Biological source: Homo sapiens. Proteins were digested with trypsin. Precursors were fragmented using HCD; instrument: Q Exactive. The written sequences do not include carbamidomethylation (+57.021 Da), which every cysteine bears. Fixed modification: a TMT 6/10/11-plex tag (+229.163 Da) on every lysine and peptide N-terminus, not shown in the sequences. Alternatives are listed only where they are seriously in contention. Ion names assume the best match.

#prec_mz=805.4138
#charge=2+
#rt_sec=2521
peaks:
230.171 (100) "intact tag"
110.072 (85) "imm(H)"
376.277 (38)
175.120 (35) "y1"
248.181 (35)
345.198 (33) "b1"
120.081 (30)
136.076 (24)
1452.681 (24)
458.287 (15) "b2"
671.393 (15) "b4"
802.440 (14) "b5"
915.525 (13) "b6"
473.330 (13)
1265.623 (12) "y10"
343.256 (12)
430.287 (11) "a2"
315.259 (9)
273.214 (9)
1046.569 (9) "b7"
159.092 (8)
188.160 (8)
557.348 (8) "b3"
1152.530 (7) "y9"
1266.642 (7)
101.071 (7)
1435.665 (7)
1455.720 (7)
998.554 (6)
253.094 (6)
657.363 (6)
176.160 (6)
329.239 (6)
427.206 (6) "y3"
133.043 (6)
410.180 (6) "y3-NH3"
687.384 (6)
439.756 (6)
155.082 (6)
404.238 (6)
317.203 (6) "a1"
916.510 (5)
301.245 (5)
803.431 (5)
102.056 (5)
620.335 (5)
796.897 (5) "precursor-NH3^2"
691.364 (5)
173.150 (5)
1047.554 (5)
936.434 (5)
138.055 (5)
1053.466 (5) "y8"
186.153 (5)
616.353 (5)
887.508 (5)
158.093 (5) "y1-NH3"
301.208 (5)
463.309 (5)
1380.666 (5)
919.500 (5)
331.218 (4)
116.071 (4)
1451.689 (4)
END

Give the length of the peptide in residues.
Peptide length = 11 residues.

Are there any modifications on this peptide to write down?
No, none to report.

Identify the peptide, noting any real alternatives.
DIVNMLMHHDR
Reliability: 99%

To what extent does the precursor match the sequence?
The theoretical m/z is 805.4107, which gives an error of +3.9 ppm.